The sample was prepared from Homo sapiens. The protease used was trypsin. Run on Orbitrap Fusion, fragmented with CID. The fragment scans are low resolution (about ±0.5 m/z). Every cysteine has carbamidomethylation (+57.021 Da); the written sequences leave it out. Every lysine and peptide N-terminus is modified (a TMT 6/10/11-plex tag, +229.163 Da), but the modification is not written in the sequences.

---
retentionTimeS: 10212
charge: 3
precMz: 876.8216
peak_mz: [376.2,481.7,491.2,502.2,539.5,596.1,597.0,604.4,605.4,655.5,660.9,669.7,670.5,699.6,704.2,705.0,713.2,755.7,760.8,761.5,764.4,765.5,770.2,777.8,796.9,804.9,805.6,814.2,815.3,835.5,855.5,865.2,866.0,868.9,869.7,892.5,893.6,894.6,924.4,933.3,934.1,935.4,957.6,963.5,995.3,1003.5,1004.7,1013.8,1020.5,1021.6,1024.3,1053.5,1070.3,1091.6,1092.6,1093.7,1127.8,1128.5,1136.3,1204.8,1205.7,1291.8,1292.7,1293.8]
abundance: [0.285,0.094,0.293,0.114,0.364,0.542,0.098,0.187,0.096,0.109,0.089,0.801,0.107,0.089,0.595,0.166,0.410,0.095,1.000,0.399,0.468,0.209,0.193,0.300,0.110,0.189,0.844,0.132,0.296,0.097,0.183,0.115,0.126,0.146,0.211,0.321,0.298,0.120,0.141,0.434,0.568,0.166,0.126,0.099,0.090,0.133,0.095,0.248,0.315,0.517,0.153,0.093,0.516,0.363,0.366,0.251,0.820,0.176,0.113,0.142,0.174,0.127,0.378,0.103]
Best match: AVLALHQDLFSLAQQCIDK
Reliability: confident, 99%
Could also be: none in contention
Precursor error: -3.1 ppm | Bond coverage: 11 of 18 | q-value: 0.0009 | Taxon: Homo sapiens | Measured neutral mass: 2627.443 Da | Residues whose order the peaks leave open: A1-D8
Assigned peaks:
- y_1 +K, 376.2
- y_2 +D, 491.2
- y_3 +I, 604.4
- y_4 +C, 764.4
- y_5 +Q, 892.5
- y_6 +Q, 1020.5
- y_7 +A, 1091.6
- y_8 +L, 1204.8
- y_9 +S, 1291.8
- b_8(2+), 539.5
- b_9(2+) +L, 596.1
- b_10(2+) +F, 669.7
- b_11(2+) +S, 713.2
- b_13(2+) +LA, 804.9
- b_14(2+) +Q, 868.9
- b_15(2+) +Q, 933.3
- y_6-17, 1003.5
- y_14-18(2+), 957.6
- y_3+i, 605.4
- y_4+i, 765.5